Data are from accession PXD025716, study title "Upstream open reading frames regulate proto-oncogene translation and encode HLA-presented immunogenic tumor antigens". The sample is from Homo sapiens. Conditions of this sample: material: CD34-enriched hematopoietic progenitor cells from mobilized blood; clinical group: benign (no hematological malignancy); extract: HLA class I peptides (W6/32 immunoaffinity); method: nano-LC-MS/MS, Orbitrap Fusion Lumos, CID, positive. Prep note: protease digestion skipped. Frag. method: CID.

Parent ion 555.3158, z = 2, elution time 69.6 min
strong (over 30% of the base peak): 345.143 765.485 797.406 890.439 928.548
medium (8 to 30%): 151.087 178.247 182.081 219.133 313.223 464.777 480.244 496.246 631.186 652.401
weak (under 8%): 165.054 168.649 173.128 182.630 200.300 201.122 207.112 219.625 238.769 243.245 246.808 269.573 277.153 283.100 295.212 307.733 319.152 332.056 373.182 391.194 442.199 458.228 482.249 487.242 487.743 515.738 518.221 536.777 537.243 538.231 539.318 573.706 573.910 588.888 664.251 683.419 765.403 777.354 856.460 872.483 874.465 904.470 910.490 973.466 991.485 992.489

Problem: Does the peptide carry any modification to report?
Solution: No modifications to list.

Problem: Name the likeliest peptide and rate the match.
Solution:
#1 KALPELIYY [confident, 99%]

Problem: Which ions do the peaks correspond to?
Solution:
* 182.081 = y1
* 345.143 = y2
* 458.228 = y3
* 797.406 = y6
* 910.490 = y7
* 313.223 = b3
* 539.318 = b5
* 652.401 = b6
* 765.485 = b7
* 928.548 = b8
* 464.777 = b8^2
* 295.212 = b3-H2O
* 277.153 = internal IY

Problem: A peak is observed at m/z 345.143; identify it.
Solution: The ion y2 gives the peak at m/z 345.143; it corresponds to the last 2 residues (YY), charge 1+.

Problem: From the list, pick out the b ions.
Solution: b3, b5, b6, b7 and b8.

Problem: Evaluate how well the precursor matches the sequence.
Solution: Calculated m/z: 555.3157; error: +0.2 ppm.